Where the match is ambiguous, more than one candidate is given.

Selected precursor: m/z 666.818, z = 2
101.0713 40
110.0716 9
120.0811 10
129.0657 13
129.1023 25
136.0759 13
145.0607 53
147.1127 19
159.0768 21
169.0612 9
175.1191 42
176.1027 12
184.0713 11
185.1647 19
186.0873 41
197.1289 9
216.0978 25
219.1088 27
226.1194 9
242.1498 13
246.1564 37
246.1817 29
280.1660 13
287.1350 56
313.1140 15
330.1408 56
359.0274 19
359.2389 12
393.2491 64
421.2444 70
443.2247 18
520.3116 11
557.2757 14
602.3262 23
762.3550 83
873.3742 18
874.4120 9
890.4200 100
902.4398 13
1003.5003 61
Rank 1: (carb)-TGQLQC(cam)NEIAR
P(correct): 85%
Not ruled out: none of these [15%]
Modifications: carbamylation on the N-terminus and carbamidomethylation on C6
Chemical formula: C52H89N19O20S
Monoisotopic mass: 1331.6252 Da
Matched intensity: 54%
Cleavages seen: 8 of 10
From protein: Gelsolin-like domain-containing protein (NEMVEDRAFT_v1g243391, A7S7K4)
Location: 283-293
Protein's organism: Nematostella vectensis
Measured neutral mass: 1331.621 Da
Assigned peaks:
175.1191 y1
246.1564 y2
359.2389 y3
602.3262 y5
762.3550 y6
890.4200 y7
1003.5003 y8
145.0607 b1
330.1408 b3
443.2247 b4
557.2757 y9-H2O++
184.0713 b2-H2O
313.1140 b3-NH3
186.0873 int(GQ)
242.1498 int(QL)
101.0713 immonium Q

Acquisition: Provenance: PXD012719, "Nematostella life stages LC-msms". In terms of species, the sample is from Nematostella vectensis. Enzyme: trypsin. Acquired on Q Exactive with HCD.